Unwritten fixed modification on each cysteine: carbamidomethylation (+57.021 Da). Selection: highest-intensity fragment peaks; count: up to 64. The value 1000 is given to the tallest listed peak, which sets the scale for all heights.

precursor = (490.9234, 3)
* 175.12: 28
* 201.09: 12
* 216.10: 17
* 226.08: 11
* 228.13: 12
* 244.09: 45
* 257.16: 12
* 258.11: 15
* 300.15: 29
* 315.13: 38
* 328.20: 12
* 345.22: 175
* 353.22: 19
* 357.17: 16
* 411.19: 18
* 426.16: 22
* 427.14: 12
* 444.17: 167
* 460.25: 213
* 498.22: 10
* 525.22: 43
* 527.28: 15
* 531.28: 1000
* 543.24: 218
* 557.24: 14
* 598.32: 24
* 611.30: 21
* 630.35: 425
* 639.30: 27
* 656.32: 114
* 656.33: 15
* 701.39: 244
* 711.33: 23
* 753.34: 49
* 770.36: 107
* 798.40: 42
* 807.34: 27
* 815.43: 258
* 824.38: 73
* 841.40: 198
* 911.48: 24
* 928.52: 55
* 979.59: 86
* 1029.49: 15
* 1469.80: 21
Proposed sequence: NEAEVLNAVADAVR (confidence 99%)
Precursor error: +0.6 ppm
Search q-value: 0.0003
Residues whose order the peaks leave open: N1-E2, A12-V13
Fragment annotation: 531.28 -> y5, 630.35 -> y6, 815.43 -> y8, 701.39 -> y7, 543.24 -> b5, 460.25 -> y4, 841.40 -> b8, 345.22 -> y3, 444.17 -> b4, 770.36 -> b7, 824.38 -> b8-NH3, 928.52 -> y9, 753.34 -> b7-NH3, 244.09 -> b2, 525.22 -> b5-H2O, 798.40 -> y8-NH3, 315.13 -> b3, 300.15 -> internal AEV, 175.12 -> y1, 639.30 -> b6-NH3, 911.48 -> y9-NH3, 426.16 -> b4-H2O, 216.10 -> a2, 357.17 -> internal AVAD, 258.11 -> internal ADA, 656.33 -> b6, 201.09 -> internal EA, 228.13 -> internal LN, 328.20 -> y3-NH3, 257.16 -> y2-NH3, 226.08 -> b2-H2O

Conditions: Sample from Physcomitrium patens. The protein sample was treated with trypsin for digestion. What were the spectra measured on? LTQ Orbitrap Velos.